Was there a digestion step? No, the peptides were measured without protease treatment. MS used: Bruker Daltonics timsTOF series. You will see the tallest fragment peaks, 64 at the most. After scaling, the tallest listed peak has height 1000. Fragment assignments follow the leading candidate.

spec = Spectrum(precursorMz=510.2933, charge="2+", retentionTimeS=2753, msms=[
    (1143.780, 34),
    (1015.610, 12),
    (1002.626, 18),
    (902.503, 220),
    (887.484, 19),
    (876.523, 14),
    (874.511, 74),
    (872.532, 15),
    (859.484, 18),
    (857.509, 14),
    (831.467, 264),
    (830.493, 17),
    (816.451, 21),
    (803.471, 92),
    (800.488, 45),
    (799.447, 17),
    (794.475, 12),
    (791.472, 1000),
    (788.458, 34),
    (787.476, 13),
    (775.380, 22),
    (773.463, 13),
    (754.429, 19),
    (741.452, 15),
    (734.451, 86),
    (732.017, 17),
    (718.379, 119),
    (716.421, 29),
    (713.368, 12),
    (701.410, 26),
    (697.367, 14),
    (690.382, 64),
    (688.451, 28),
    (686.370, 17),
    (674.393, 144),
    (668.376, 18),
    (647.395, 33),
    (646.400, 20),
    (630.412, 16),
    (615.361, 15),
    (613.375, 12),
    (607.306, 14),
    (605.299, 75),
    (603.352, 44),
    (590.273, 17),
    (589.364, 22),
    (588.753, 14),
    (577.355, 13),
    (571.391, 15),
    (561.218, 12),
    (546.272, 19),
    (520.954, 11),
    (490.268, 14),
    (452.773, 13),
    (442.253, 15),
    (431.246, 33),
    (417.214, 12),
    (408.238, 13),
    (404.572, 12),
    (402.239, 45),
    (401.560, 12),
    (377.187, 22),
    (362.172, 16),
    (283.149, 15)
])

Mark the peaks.
571.391 [y5+] | 734.451 [y6+] | 791.472 [y7+] | 605.299 [b5+] | 718.379 [b6+] | 831.467 [b7+] | 902.503 [b8+] | 690.382 [a6+] | 803.471 [a7+] | 874.511 [a8+] | 377.187 [int. GYR] | 490.268 [int. LGYR]

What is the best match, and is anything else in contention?
- DLGYRLLAV | 99%

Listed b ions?
b5, b6, b7 and b8.

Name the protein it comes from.
Zinc finger MIZ domain-containing protein 1 (ZMIZ1, Q9ULJ6), residues 72 to 80.